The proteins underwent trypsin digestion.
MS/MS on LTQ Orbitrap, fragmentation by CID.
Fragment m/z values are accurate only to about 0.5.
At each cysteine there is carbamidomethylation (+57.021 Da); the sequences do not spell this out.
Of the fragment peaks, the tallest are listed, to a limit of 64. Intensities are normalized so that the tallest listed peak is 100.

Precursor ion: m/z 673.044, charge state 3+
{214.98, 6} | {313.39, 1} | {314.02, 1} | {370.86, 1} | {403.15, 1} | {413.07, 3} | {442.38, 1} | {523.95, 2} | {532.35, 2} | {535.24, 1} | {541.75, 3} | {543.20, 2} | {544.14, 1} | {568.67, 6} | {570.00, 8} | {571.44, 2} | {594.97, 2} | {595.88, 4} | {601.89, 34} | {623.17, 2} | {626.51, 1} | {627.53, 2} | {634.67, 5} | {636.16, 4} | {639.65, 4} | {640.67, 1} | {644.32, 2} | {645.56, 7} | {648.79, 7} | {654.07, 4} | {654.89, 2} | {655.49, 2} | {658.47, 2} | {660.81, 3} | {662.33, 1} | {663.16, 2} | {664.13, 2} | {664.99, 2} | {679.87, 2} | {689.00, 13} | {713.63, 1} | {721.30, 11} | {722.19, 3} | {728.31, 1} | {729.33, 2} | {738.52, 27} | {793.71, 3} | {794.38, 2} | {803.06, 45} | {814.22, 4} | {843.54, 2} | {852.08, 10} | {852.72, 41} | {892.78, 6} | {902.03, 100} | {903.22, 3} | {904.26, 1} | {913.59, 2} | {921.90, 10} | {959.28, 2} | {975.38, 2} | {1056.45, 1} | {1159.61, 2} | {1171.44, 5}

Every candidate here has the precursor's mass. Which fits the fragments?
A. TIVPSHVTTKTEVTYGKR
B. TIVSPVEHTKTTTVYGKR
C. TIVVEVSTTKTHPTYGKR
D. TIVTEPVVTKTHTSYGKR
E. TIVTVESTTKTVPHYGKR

Answer C: TIVVEVSTTKTHPTYGKR. Looking at matched b and y ions, we get 7 for A, 6 for B, 17 for C, 10 for D and 9 for E.

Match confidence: high
Explained peaks:
- b2, 214.98
- y16³⁺, 601.89
- y11²⁺, 645.56
- b12²⁺, 648.79
- y12-H2O²⁺, 679.87
- y12²⁺, 689.00
- y6, 721.30
- y6 iso1, 722.19
- y13²⁺, 738.52
- y14²⁺, 803.06
- y15-H2O²⁺, 843.54
- y15²⁺, 852.72
- y16²⁺, 902.03
- b17²⁺, 921.90